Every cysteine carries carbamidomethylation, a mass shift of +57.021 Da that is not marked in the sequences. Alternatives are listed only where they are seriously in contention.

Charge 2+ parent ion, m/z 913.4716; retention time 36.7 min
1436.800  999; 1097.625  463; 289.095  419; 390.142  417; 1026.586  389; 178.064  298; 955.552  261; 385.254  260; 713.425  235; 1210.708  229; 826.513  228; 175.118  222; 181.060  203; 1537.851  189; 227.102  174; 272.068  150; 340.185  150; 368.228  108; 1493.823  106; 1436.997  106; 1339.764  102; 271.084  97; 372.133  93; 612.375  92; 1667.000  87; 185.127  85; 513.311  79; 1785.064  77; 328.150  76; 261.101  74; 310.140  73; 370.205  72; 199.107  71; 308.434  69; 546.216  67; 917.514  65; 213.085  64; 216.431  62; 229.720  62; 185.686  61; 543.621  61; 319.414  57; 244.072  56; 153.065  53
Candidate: CQTPELAAEITVQPIR
Certainty: 99%
Formula: C78H132N22O26S; Monoisotopic mass: 1824.9404 Da; Mass error: -6.4 ppm; Matched intensity: 77%; Bond coverage: 12 of 15; Residues the ladder does not order: C1-Q2, P4-E5, P14-I15
Fragment ions:
| m/z | ion |
|---|---|
| 175.118 | y1 |
| 385.254 | y3 |
| 513.311 | y4 |
| 612.375 | y5 |
| 713.425 | y6 |
| 826.513 | y7 |
| 955.552 | y8 |
| 1026.586 | y9 |
| 1097.625 | y10 |
| 1210.708 | y11 |
| 1436.800 | y13 |
| 1537.851 | y14 |
| 289.095 | b2 |
| 390.142 | b3 |
| 368.228 | y3-NH3 |
| 271.084 | b2-H2O |
| 272.068 | b2-NH3 |
| 372.133 | b3-H2O |
| 261.101 | a2 |
| 185.127 | internal-LA |
| 199.107 | internal-TP |
| 227.102 | internal-PE |
| 310.140 | internal-TPE-H2O |
| 328.150 | internal-TPE |
| 340.185 | internal-PEL |

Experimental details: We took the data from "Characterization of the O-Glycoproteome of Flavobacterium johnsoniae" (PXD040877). Sample: Flavobacterium johnsoniae UW101. Conditions of this sample: strain: UW101; material: soluble fraction; extract: SDS-PAGE gel bands, trypsin digest. Cleaved with trypsin. Note that the instrument was Orbitrap Fusion Lumos.